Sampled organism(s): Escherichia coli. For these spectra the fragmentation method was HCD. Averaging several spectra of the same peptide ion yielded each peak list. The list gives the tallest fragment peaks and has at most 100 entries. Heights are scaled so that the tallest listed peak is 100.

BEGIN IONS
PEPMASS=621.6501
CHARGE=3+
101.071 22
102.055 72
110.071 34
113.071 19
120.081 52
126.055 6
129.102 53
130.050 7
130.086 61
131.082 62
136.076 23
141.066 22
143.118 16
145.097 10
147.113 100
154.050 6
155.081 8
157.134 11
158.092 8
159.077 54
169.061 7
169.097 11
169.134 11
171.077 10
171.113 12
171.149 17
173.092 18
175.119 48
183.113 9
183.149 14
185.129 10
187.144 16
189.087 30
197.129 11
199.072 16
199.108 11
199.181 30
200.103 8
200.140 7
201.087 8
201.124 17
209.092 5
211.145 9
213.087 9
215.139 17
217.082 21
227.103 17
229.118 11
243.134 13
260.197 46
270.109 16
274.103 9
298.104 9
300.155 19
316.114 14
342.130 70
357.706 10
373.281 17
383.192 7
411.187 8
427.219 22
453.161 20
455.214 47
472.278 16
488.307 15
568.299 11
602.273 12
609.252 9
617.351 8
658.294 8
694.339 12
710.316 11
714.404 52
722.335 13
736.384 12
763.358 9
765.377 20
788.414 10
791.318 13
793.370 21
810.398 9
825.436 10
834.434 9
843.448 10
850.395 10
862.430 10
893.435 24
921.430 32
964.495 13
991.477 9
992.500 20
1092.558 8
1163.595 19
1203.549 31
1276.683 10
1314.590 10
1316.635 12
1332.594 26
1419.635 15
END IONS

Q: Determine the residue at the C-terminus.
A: That is lysine (K).

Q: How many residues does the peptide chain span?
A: Residues: 17.

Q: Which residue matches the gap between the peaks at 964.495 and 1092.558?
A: The interval measures 128.063 and matches glutamine (Q), residue mass 128.059.

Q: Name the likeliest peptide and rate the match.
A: ASEGELLAQVEPEDLIK + a sodium ion in place of a proton (+21.982 Da) (site open) (confidence 99%)

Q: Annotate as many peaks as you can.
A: 147.11: y1, 260.20: y2, 373.28: y3, 187.14: y3 2+, 488.31: y4, 617.35: y5, 714.40: y6, 357.71: y6 2+, 964.50: y8, 1092.56: y9, 1163.60: y10, 1276.68: y11, 788.41: y14 2+, 159.08: b2, 129.10: y1-H2O, 130.09: y1-NH3, 141.07: b2-H2O, 270.11: b3-H2O, 131.08: a2, 274.10: int SEG, 298.10: int EGE-H2O, 300.16: int GEL, 316.11: int EGE, 342.13: int PED, 455.21: int PEDL, 568.30: int PEDLI, 101.07: immonium Q, 102.06: immonium E

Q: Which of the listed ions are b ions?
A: b2.

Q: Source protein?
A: ATP-dependent Clp protease ATP-binding subunit ClpX (clpX, P0A6H1), residues 281 to 297.